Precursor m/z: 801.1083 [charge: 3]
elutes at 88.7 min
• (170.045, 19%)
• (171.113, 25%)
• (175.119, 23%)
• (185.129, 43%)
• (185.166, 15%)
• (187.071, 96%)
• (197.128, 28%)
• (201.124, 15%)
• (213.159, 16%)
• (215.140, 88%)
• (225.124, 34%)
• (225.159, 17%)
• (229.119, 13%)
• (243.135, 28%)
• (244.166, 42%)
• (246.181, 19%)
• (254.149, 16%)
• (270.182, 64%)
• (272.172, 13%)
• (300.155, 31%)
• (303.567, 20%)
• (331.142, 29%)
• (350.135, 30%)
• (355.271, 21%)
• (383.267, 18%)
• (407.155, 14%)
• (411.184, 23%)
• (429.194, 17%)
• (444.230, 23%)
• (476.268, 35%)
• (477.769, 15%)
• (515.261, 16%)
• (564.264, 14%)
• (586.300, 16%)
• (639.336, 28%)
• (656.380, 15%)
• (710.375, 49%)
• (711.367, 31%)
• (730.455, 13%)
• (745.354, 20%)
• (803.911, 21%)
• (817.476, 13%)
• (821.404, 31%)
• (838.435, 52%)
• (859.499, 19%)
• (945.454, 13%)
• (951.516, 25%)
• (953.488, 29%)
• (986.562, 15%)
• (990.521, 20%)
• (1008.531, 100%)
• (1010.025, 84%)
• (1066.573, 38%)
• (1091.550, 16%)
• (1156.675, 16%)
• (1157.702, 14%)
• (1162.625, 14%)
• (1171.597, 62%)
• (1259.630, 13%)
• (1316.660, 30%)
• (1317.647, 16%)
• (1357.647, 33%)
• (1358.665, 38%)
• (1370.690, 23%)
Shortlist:
  LGVIIDLAHVSVATMEAALQLSK with a sodium ion in place of a proton (+21.982 Da) (unlocalised) | about even, 40%
Labelled peaks:
y(19) 2+: 1010.025
b(3): 270.182
y(20) 2+: 1066.573
y(18) 2+: 953.488
b(2): 171.113
a(4): 355.271
y(9): 990.521
y(8): 859.499
b(4): 383.267
b(9) 2+: 477.769
y(11): 1162.625
y(7): 730.455
b(8): 817.476

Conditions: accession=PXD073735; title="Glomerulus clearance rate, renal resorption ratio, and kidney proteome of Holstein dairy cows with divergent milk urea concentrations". Source species: Bos taurus. Sample details: strain: German Holstein; material: kidney cortex and medulla; medium: total mixed ration, 15% crude protein. The proteins underwent trypsin digestion. Instrument of acquisition: Q Exactive HF.